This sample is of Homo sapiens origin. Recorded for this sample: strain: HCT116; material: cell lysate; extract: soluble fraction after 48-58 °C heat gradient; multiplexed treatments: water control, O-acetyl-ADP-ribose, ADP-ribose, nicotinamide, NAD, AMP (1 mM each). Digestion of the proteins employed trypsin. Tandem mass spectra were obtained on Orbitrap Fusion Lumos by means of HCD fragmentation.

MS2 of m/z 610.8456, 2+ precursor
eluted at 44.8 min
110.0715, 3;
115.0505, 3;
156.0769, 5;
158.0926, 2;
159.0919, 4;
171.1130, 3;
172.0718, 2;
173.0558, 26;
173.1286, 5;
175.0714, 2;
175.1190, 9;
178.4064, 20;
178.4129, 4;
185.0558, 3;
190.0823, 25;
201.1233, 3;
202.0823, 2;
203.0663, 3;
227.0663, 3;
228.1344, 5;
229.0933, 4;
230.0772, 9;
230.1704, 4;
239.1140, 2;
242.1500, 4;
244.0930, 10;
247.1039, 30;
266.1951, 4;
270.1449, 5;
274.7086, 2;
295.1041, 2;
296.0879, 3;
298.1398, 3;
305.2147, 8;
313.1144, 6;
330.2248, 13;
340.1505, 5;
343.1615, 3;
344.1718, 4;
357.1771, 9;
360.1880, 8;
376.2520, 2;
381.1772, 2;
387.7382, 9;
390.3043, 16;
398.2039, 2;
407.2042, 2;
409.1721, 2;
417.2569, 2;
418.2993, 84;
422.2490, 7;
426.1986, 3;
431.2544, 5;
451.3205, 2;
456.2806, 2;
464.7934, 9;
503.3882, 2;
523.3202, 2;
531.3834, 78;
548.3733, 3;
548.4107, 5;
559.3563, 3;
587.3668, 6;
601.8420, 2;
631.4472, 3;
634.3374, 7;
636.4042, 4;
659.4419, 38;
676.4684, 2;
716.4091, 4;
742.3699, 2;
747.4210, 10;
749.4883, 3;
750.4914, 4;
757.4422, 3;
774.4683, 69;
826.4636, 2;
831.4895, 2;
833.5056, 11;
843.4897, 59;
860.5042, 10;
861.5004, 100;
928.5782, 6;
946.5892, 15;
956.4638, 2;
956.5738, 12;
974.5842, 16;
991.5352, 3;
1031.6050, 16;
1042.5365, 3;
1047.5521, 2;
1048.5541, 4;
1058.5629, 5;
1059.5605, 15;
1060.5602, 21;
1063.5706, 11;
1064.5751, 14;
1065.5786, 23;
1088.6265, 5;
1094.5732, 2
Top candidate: [TMTpro]-ILQDSLGGN [0.70]; else [TMTpro]-LLQDSLGGN [0.25]
The I/L forms fit the peaks equally well.
Neutral mass: 1219.677 Da
Ion assignments (best match): 115.0505 [y1-18], 171.1130 [int. LG], 172.0718 [y2-18], 173.0558 [y2-17], 173.1286 [int. SL-28], 175.0714 [int. DS-28], 185.0558 [int. DS-18], 190.0823 [y2], 201.1233 [int. SL], 203.0663 [int. DS], 228.1344 [int. LGG], 229.0933 [y3-18], 230.0772 [y3-17], 242.1500 [int. LQ], 244.0930 [int. QD], 247.1039 [y3], 305.2147 [tag ion], 343.1615 [y4-17], 357.1771 [int. LQD], 360.1880 [y4], 390.3043 [a1], 418.2993 [b1], 503.3882 [a2], 531.3834 [b2], 601.8420 [precursor-18^2], 631.4472 [a3], 659.4419 [b3], 757.4422 [b4-17], 774.4683 [b4], 833.5056 [a5], 843.4897 [b5-18], 861.5004 [b5], 946.5892 [a6], 956.5738 [b6-18], 974.5842 [b6], 1031.6050 [b7], 1088.6265 [b8]